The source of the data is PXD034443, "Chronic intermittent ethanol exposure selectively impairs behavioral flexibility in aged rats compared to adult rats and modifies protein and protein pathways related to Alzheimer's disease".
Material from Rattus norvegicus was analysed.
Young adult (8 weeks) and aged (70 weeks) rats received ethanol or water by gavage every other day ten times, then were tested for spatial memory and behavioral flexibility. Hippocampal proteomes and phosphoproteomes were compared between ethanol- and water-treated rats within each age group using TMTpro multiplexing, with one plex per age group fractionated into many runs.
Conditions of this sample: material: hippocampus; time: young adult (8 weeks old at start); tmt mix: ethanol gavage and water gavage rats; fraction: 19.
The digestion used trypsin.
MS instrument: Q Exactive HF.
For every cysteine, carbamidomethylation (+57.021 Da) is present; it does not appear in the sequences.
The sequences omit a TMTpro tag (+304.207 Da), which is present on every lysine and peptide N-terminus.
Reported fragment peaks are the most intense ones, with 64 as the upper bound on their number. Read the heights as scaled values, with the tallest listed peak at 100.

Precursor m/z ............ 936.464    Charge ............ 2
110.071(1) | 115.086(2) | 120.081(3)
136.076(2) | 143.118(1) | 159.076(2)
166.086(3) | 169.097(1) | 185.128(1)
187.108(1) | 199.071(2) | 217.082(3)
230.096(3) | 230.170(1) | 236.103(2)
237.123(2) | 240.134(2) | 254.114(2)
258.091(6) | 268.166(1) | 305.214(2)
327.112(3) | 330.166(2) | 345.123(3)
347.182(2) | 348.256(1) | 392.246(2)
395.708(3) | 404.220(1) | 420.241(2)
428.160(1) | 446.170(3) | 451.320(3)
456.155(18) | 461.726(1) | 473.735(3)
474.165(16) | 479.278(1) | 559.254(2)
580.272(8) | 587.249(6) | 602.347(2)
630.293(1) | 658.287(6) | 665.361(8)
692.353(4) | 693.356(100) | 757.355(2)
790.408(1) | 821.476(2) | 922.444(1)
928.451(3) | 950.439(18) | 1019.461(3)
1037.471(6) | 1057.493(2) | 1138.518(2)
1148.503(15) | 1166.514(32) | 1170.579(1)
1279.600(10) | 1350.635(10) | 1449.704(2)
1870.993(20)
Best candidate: DCIPCSELAVVSAF
P(correct): 99%
Calculated mass: 1870.9130 Da | Share of listed intensity explained: 76% | Bond coverage: 12 of 13 | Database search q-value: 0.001 | Protein: Wolframin ER transmembrane glycoprotein (Wfs1, E9PT53) | Position in protein: 480-493 | Precursor neutral mass: 1870.913 Da | Order not fixed by the main ion series: V11-S12
Peak annotations: imm(F) = 120.081, int(SA) = 159.076, y1+ = 166.086, int(VS-H2O) = 169.097, int(LA) = 185.128, int(VS) = 187.108, int(SE-H2O) = 199.071, int(SE) = 217.082, int(PC-CO) = 230.096, y2+ = 237.123, int(PC) = 258.091, cleaved tag = 305.214, int(PCS-H2O) = 327.112, int(SEL) = 330.166, int(PCS) = 345.123, a1+ = 392.246, b1+ = 420.241, int(PCSE) = 474.165, b2+ = 580.272, int(PCSEL) = 587.249, int(PCSELA) = 658.287, a3+ = 665.361, b3+ = 693.356, b4+ = 790.408, a5+ = 922.444, b5+ = 950.439, b6-H2O+ = 1019.461, b6+ = 1037.471, a7+ = 1138.518, b7-H2O+ = 1148.503, b7+ = 1166.514, b8+ = 1279.600, b9+ = 1350.635, b10+ = 1449.704